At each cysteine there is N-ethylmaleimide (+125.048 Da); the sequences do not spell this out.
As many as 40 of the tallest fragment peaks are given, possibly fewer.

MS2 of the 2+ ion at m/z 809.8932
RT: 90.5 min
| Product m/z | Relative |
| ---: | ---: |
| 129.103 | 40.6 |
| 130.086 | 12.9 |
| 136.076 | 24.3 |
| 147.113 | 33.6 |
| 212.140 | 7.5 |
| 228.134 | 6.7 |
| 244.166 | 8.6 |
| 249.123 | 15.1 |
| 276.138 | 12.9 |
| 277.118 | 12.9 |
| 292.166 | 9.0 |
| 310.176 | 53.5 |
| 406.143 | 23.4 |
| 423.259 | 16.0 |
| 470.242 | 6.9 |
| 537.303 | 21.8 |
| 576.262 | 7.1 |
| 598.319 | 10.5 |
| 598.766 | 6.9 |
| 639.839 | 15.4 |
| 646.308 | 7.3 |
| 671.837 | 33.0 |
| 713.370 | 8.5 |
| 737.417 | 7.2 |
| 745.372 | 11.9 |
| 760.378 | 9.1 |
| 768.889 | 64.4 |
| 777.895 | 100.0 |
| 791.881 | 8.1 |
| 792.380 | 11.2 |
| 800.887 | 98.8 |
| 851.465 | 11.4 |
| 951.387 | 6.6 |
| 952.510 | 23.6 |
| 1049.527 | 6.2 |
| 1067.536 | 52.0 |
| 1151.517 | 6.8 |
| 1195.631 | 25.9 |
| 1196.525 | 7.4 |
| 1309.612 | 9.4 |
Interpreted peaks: {"y1": 147.113, "y2": 310.176, "y3": 423.259, "y4": 537.303, "y6": 737.417, "y7": 851.465, "y8": 952.510, "y9": 1067.536, "y10": 1195.631, "y10++": 598.319, "y11++": 671.837, "y12++": 745.372, "b2": 277.118, "b10": 1196.525, "b10++": 598.766, "b11": 1309.612, "y1-H2O": 129.103, "y1-NH3": 130.086, "y2-H2O": 292.166, "y9-H2O": 1049.527, "y11-CH4SO++": 639.839, "y12-CH4SO++": 713.370, "b3-H2O": 406.143, "b8-H2O": 951.387, "b11-H2O++": 646.308, "a2": 249.123, "precursor-CH4SO++": 777.895, "precursor-H2O++": 800.887, "internal IN": 228.134, "internal M[Oxidation]K": 276.138, "imm(Y)": 136.076}
Peptide matches:
  EFM[Oxidation]KDTNSINLYK, near certain, 99%
Chemical formula: C71H111N17O24S
Calculated mass: 1617.7709 Da
Precursor error: +0.6 ppm
Intensity explained: 85%
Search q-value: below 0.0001
Species: Drosophila melanogaster
Observed mass: 1617.772 Da
Residues the ladder does not order: S8-I9

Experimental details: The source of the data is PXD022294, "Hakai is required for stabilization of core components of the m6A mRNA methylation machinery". The sample was taken from Drosophila melanogaster. For digestion, trypsin was used. Fragmentation by HCD; spectra measured on Q Exactive Plus.